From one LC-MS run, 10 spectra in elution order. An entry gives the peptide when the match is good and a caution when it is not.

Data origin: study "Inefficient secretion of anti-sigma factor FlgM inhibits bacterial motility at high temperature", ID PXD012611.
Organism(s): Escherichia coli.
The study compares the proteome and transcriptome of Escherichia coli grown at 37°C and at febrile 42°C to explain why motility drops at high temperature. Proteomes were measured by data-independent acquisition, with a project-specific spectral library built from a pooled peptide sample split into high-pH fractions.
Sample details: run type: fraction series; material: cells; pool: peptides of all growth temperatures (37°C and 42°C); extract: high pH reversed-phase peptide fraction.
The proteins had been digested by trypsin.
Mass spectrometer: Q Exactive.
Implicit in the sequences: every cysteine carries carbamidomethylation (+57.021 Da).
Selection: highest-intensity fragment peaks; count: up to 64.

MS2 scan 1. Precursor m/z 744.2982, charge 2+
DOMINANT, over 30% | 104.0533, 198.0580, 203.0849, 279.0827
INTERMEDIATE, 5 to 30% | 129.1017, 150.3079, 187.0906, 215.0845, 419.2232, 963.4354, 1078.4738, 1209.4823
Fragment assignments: y4 = 419.22, y9 = 963.44, y10 +D = 1078.47, b2 +M(ox)M = 279.08, y1-H2O = 129.10, b2-CH4SO = 215.08, imm(M) = 104.05
Peptide: M(ox)MMDSSNQQSNAK
Confidence: low, 50%
Competing matches: MM(ox)MDSSNQQSNAK (very low, 35%)
Too few site-determining ions to place the modification firmly.
Organism: Escherichia coli

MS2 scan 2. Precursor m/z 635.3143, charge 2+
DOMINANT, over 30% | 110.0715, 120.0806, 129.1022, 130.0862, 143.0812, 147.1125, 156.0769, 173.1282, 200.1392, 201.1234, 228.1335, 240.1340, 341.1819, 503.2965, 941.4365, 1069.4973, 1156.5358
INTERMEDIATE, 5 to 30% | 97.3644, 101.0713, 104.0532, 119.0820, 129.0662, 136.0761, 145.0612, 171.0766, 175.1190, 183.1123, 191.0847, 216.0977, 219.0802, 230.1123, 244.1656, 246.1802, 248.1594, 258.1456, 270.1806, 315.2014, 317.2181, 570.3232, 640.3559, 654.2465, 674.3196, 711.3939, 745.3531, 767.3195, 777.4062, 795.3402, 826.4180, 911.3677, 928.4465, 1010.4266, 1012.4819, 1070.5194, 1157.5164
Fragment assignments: y1 +K = 147.11, y2 +V = 246.18, y3 +A = 317.22, y4 +W = 503.30, y5 +H = 640.36, y6 +A = 711.39, y7 +D = 826.42, y8 +D = 941.44, y9 +A = 1012.48, y10 +G = 1069.50, y11 +S = 1156.54, b2 +IS = 201.12, b3 +G = 258.15, y1-H2O = 129.10, y1-NH3 = 130.09, b2-H2O = 183.11, b3-H2O = 240.13, a2 = 173.13, int. GA-CO = 101.07, int. GA = 129.07, int. SG = 145.06, int. SGA = 216.10, imm(H) = 110.07
Peptide: ISGADDAHWAVK
Confidence: very high, 99%
Competing matches: none in contention
Mods: none; Calculated monoisotopic mass: 1268.6149 Da; Organism: Escherichia coli

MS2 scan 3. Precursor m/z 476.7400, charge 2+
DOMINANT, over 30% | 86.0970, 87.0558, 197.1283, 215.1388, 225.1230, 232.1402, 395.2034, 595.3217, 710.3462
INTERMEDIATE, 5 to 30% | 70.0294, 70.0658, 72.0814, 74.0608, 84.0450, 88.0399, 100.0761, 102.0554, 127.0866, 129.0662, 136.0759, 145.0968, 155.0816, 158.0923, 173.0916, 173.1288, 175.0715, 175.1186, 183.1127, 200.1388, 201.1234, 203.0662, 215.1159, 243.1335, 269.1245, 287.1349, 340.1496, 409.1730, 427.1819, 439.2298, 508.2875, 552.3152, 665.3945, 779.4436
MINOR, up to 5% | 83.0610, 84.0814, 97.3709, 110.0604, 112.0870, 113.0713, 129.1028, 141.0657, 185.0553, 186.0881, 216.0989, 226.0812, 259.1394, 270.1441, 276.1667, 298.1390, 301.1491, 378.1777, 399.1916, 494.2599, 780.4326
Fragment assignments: y1 +R = 175.12, y2 +G = 232.14, y3 +Y = 395.20, y4 +L = 508.29, y5 +S = 595.32, y6 +D = 710.35, b2 +EL = 243.13, y1-NH3 = 158.09, y2-NH3 = 215.12, y3-NH3 = 378.18, b2-H2O = 225.12, b3-H2O = 340.15, b4-H2O = 427.18, a1 = 102.06, a2 = 215.14, int. SL-CO = 173.13, int. DS-CO = 175.07, int. SL-H2O = 183.11, int. DS-H2O = 185.06, int. SL = 201.12, int. DS = 203.07, imm(E-H2O) = 84.05, imm(L/I) = 86.10, imm(D) = 88.04, imm(R-NH3) = 112.09, imm(Y) = 136.08
Peptide: ELDSLYGR
Confidence: very high, 99%
Competing matches: none in contention
Mods: none; Calculated monoisotopic mass: 951.4662 Da; Organism: Escherichia coli
Another precursor seems to contribute: ATNLLYTR, charge 2, m/z 476.27; its peaks: b2 = 173.09, y2 = 276.17, b3 = 287.13, y3 = 439.23, y4 = 552.32, y5 = 665.39, y6 = 779.44

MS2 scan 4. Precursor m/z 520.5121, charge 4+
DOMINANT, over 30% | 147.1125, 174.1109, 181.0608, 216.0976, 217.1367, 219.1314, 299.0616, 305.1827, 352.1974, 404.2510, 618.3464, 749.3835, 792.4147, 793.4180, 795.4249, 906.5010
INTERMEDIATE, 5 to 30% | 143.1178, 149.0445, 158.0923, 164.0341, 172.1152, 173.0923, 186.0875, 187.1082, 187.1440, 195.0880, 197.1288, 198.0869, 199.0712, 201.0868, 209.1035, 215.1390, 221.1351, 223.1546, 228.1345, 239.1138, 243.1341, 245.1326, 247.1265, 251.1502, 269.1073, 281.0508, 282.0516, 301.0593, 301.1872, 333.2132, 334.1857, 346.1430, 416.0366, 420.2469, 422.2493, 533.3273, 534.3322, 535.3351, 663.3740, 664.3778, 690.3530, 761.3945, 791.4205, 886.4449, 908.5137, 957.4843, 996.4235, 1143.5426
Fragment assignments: y1 +K = 147.11, y3 +SA = 305.18, y4 +V = 404.25, y6 +VD = 618.35, y7 +M = 749.38, y8 +H = 886.44, y9 +A = 957.48, y11 +GE = 1143.54, b2 +SQ = 216.10, b2-H2O = 198.09, b2-NH3 = 199.07, a3 = 301.19, int. LTH-H2O = 334.19, int. MVD = 346.14, int. LTH = 352.20
Peptide: SQLTHINAAGEAHMVDVSAK
Confidence: high, 90%
Competing matches: none in contention
Mods: none; Calculated monoisotopic mass: 2078.0215 Da; Organism: Escherichia coli

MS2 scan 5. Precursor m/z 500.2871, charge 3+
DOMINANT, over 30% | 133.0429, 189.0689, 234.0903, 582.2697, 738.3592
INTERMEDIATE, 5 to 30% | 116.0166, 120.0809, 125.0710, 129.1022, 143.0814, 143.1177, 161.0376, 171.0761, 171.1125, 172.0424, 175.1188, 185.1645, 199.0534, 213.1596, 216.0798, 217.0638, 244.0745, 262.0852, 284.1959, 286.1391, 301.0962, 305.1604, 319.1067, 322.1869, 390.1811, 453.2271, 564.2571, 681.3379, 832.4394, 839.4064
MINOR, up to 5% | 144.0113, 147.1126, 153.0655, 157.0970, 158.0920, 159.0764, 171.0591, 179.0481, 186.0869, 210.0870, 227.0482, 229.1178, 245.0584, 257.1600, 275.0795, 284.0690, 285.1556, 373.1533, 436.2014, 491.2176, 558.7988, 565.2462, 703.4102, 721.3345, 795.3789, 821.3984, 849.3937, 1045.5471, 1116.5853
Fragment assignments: y1 +K = 147.11, y7 = 832.44, y10 +GGV = 1045.55, y11 +A = 1116.59, y11++ = 558.80, b2 +AV = 171.11, b3 +L = 284.20, y1-H2O = 129.10, a2 = 143.12
Peptide: AVLVAGGVEAEKLDK
Confidence: high, 90%
Competing matches: none in contention
Mods: none; Calculated monoisotopic mass: 1497.8403 Da; Organism: Escherichia coli

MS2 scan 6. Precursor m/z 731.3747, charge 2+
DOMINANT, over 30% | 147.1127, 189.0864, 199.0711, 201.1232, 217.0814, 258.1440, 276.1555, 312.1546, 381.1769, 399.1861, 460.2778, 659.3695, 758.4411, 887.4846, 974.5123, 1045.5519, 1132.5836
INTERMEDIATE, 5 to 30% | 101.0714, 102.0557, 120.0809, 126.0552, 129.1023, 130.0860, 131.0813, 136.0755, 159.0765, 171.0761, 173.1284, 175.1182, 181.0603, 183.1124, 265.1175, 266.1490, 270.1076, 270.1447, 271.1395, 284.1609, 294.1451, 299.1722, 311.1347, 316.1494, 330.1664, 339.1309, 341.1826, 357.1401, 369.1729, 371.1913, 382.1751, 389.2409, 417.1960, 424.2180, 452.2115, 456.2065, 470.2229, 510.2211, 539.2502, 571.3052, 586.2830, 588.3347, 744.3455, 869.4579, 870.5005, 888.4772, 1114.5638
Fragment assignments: y1 +K = 147.11, y2 +E = 276.16, y3 +I = 389.24, y4 +A = 460.28, y5 +Q = 588.33, y6 +A = 659.37, y7 +V = 758.44, y8 +E = 887.48, y9 +S = 974.51, y10 +A = 1045.55, y11 +S = 1132.58, b2 +ES = 217.08, b3 +L = 330.17, b4 +S = 417.20, y1-H2O = 129.10, y1-NH3 = 130.09, y2-H2O = 258.14, y5-NH3 = 571.31, y11-H2O = 1114.56, b2-H2O = 199.07, b3-H2O = 312.15, b4-H2O = 399.19, b5-H2O = 470.22, a1 = 102.06, a2 = 189.09, int. SA-CO = 131.08, int. SA = 159.08, int. SL-CO = 173.13, int. SL-H2O = 183.11, int. SL = 201.12, int. AQA = 271.14, int. VAQ = 299.17, int. SEV = 316.15, imm(Q) = 101.07
Peptide: ESLSASEVAQAIEK
Confidence: very high, 99%
Competing matches: none in contention
Mods: none; Calculated monoisotopic mass: 1460.7359 Da; Organism: Escherichia coli

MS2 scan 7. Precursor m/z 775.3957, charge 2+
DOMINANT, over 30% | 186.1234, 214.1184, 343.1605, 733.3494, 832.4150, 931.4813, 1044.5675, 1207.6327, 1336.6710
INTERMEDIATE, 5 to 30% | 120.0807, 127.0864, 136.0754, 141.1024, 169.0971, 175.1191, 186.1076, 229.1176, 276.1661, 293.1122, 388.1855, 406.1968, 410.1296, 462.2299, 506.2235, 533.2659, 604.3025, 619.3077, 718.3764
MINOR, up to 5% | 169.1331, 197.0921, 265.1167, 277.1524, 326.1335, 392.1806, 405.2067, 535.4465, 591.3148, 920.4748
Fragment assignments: y1 +R = 175.12, y2 +T = 276.17, y3 +E = 405.21, y4 +G = 462.23, y5 +A = 533.27, y6 +A = 604.30, y7 +E = 733.35, y8 +V = 832.42, y9 +V = 931.48, y10 +L = 1044.57, y11 +Y = 1207.63, y12 +E = 1336.67, b2 +NV = 214.12, b3 +E = 343.16, b4 +Y = 506.22, b5 +L = 619.31, b6 +V = 718.38, y3-NH3 = 388.19, b2-NH3 = 197.09, b3-NH3 = 326.13, a2 = 186.12, a5 = 591.31, int. VE = 229.12, int. EY-CO = 265.12, int. YL = 277.15, int. EY = 293.11, int. VEY = 392.18, int. EYL = 406.20, imm(Y) = 136.08
Peptide: NVEYLVVEAAGETR
Confidence: very high, 99%
Competing matches: none in contention
Mods: none; Calculated monoisotopic mass: 1548.7784 Da; Organism: Escherichia coli

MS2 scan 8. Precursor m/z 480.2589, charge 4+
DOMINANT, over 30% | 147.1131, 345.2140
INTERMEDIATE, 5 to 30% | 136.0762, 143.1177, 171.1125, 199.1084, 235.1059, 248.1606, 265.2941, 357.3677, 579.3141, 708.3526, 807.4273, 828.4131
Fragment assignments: y1 +K = 147.11, y2 +T = 248.16, y3 +P = 345.21, y5 +SF = 579.31, y6 +E = 708.35, y7 +V = 807.43, b7 = 828.41, int. AV-CO = 143.12, int. AV = 171.11, int. PT = 199.11, int. SF = 235.11
Peptide: VKDDLQELAVVESFPTK
Confidence: high, 90%
Competing matches: none in contention
Mods: none; Calculated monoisotopic mass: 1917.0095 Da; Organism: Escherichia coli

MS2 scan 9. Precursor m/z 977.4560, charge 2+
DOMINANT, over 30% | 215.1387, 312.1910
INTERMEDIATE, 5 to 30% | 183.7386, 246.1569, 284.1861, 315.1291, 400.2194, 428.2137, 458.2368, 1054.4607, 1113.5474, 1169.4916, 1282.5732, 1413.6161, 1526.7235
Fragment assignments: y8 = 1054.46, y9 +D = 1169.49, y10 +L = 1282.57, y11 +M = 1413.62, b4 = 315.13, b5 +I = 428.21, a5 = 400.22
Peptide: AGADIIMLDNFETEQMR
Confidence: high, 90%
Competing matches: none in contention
Mods: none; Calculated monoisotopic mass: 1952.8972 Da; Organism: Escherichia coli

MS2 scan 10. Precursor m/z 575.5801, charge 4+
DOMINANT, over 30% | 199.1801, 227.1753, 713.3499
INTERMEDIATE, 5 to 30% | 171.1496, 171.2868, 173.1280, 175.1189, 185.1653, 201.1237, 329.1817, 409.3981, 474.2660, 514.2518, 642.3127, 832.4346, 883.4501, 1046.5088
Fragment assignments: y1 +R = 175.12, y4 +AMH = 514.25, y5 +Q = 642.31, y6 +A = 713.35, y8 +GI = 883.45, y9 +Y = 1046.51, b2 +IL = 227.18, a2 = 199.18, int. VT-CO = 173.13, int. VT = 201.12, int. TGVA = 329.18
Peptide: ILVTGVASKLSIAYGIAQAMHR
Confidence: high, 90%
Competing matches: none in contention
Mods: none; Calculated monoisotopic mass: 2298.2882 Da; Organism: Escherichia coli